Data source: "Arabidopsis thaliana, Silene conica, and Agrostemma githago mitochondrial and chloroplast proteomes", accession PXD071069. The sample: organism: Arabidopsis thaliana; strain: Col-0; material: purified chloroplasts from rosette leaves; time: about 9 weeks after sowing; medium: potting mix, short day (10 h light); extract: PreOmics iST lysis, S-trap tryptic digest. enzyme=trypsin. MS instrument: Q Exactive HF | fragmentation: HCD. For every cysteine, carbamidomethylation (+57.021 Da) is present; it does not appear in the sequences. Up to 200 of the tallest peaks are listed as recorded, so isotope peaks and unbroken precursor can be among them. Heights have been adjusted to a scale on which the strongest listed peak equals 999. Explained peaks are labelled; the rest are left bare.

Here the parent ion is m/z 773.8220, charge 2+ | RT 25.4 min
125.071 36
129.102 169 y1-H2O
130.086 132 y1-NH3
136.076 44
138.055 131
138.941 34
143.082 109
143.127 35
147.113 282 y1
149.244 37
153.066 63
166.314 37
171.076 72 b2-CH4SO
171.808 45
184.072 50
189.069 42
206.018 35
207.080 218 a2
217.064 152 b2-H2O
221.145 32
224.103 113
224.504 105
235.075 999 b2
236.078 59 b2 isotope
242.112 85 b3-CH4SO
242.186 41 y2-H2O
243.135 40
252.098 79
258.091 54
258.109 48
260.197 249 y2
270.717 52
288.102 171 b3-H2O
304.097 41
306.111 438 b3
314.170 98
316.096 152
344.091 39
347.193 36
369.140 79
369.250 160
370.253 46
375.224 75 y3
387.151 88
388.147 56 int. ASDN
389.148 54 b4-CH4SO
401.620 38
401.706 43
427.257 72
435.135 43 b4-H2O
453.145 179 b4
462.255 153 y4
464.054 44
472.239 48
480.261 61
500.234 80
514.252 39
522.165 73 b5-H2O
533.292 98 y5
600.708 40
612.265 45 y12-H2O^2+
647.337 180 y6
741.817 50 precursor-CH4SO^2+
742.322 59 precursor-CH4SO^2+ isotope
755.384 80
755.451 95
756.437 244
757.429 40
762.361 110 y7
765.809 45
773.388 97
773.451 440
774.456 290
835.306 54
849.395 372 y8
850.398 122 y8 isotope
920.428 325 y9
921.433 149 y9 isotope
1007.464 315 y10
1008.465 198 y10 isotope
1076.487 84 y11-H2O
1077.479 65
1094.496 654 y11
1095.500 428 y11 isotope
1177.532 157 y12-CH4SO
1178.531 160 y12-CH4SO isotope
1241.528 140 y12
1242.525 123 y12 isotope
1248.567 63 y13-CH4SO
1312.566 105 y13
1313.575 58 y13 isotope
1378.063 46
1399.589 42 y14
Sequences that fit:
- M[Oxidation]SAM[Oxidation]SSASDNASDLK: secure, 99%
Mods: oxidation on M1 and oxidation on M4 | Chemical formula: C58H99N17O28S2 | Error: +0.5 ppm | Bonds covered: 14 of 14 | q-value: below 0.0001